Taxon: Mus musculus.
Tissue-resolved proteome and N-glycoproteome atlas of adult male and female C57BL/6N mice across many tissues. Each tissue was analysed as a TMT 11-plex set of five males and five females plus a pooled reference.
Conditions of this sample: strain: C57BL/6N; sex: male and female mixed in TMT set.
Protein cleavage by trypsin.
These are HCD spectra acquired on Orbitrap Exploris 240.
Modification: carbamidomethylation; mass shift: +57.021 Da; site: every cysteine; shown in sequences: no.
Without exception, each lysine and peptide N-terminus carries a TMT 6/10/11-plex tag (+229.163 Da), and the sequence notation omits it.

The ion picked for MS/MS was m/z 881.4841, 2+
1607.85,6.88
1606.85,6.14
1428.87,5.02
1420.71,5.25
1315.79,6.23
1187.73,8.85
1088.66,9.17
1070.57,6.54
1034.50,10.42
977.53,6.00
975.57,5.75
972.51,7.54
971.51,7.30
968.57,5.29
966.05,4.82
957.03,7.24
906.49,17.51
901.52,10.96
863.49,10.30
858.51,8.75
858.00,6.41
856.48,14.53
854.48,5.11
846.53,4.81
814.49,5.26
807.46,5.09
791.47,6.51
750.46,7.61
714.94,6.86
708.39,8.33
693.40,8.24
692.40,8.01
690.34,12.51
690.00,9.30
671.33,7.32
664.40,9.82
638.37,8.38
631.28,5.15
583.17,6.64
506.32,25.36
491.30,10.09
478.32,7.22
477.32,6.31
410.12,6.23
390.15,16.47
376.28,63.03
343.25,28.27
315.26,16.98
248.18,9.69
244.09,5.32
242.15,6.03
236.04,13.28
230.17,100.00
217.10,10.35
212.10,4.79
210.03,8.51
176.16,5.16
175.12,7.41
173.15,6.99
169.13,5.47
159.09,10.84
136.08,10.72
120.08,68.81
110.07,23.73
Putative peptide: LYWVDAFFDK
Certainty: very high
Mods: only the fixed ones; Cleavages seen: 9 of 9; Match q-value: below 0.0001; Species: Mus musculus; Neutral mass: 1760.954 Da
Fragment ions: 120.08 (imm(F)), 136.08 (imm(Y)), 159.09 (imm(W)), 230.17 (cleaved tag), 315.26 (a1), 343.25 (b1), 376.28 (y1), 478.32 (a2), 491.30 (y2), 506.32 (b2), 638.37 (y3), 664.40 (a3), 692.40 (b3), 791.47 (b4), 856.48 (y5), 906.49 (b5), 971.51 (y6), 972.51 (y6 isotope), 977.53 (b6), 1070.57 (y7)